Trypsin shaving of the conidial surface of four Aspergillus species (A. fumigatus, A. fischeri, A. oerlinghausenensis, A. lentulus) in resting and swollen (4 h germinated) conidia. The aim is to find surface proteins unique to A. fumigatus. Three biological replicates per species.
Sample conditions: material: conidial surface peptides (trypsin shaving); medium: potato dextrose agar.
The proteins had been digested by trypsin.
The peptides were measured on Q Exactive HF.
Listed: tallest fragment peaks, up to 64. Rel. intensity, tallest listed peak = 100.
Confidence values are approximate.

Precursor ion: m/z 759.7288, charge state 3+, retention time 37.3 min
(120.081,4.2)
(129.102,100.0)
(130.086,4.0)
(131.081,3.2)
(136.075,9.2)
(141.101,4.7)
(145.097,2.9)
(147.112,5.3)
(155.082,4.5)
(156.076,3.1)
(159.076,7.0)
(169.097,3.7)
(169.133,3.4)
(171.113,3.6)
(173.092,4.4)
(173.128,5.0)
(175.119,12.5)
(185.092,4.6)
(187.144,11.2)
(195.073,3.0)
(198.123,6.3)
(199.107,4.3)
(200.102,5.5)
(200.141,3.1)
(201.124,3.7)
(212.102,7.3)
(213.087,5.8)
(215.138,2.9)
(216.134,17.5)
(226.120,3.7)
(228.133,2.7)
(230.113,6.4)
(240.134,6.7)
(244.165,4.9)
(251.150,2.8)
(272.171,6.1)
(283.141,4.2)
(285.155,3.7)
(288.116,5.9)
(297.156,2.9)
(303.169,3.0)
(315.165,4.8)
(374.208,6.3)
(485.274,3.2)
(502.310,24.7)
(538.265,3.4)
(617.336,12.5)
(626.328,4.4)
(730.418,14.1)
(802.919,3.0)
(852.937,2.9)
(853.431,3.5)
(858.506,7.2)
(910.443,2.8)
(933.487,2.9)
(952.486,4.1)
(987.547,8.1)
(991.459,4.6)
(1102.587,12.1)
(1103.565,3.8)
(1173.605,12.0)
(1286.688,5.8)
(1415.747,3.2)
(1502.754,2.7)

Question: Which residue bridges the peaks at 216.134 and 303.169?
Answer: Here the gap is 87.035, a match for serine (S) with its residue mass of 87.032.

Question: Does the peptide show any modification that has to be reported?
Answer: Negative.

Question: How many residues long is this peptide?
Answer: 21 residues.

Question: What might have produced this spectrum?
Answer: SKSAAQTTSELADEKLDKQAR (99%)

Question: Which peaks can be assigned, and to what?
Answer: y1 = 175.119; y4 = 502.310; y5 = 617.336; y6 = 730.418; y7 = 858.506; y8 = 987.547; y9 = 1102.587; y10 = 1173.605; y11 = 1286.688; y12 = 1415.747; y13 = 1502.754; y15 2+ = 852.937; b2 = 216.134; b3 = 303.169; b4 = 374.208; b10 = 991.459; b18 2+ = 952.486; y4-NH3 = 485.274; b2-H2O = 198.123; b2-NH3 = 199.107; b3-H2O = 285.155; int. SAA-H2O = 212.102; int. SAA = 230.113; y15 2+ isotope = 853.431

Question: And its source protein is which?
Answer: Ribosomal RNA-processing protein 15 (IFM53868_05909, A0ABQ1AXM1, Aspergillus udagawae), residues 173 to 193 (shared; other genes: 3).

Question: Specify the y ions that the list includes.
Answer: y1, y4, y5, y6, y7, y8, y9, y10, y11, y12, y13 and y15.